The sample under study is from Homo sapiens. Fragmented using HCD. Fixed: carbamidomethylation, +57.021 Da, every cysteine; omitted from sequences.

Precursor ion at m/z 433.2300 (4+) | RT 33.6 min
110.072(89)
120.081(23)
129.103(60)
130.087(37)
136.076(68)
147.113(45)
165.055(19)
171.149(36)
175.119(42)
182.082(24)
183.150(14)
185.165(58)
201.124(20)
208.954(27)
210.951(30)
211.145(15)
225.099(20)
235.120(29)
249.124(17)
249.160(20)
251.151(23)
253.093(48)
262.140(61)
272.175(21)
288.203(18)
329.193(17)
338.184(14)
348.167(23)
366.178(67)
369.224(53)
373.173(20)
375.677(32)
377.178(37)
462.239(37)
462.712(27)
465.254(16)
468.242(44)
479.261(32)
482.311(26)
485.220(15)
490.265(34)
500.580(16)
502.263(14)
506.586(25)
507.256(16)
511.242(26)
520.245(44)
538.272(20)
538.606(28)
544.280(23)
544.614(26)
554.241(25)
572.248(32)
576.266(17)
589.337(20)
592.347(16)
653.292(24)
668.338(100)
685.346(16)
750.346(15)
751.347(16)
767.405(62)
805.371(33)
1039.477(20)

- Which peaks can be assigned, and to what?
  immonium H (110.07) | y1-H2O+ (129.10) | y1-NH3+ (130.09) | y1+ (147.11) | a2+ (185.17) | y2+ (262.14) | internal LDH (366.18) | y3-H2O+ (373.17) | y8-H2O++ (462.71) | b4+ (465.25) | y12+++ (468.24) | internal LDHL (479.26) | b13+++ (490.27) | y13+++ (506.59) | y9-H2O++ (511.24) | y9++ (520.25) | y14+++ (544.28) | y14+++ M+1 (544.61) | y5+ (576.27) | y7+ (805.37) | y9+ (1039.48)

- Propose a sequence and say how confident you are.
  VLDHLLPHTQNAEDK (confidence 99%)

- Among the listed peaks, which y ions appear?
  y1, y2, y5, y7, y9, y12, y13 and y14.

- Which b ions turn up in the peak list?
  b4 and b13.